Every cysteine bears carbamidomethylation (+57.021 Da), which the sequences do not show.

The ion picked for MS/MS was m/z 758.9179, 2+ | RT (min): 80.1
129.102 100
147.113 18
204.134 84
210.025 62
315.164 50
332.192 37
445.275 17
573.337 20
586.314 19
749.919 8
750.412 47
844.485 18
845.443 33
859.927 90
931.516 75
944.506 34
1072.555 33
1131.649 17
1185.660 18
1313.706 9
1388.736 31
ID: KGEASISTAVQLQGK (99%)
Formula: C64H113N19O23 | Calculated mass: 1515.8257 Da | Bonds covered: 11 of 14 | Taxon: Pseudomonas putida | Observed mass: 1515.821 Da | Residues the ladder does not order: G2-E3, S5-I6, T8-A9
Peak identities:
129.102 100 y1-H2O
147.113 18 y1
204.134 84 y2
210.025 62 ?
315.164 50 b3
332.192 37 y3
445.275 17 y4
573.337 20 y5
586.314 19 b6
749.919 8 precursor-H2O(2+)
750.412 47 precursor-NH3(2+)
844.485 18 y8
845.443 33 b9
859.927 90 ?
931.516 75 y9
944.506 34 b10
1072.555 33 b11
1131.649 17 y11
1185.660 18 b12
1313.706 9 b13
1388.736 31 y14

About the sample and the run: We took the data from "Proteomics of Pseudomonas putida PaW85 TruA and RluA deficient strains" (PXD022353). Material from Pseudomonas putida KT2440 was analysed. Conditions of this sample: strain: PaW85 (KT2440 isogenic); material: whole cells; genotype: rluA deletion; medium: M9 glucose + casamino acids; time: mid-log phase. Digest: trypsin. These spectra were measured on LTQ Orbitrap XL.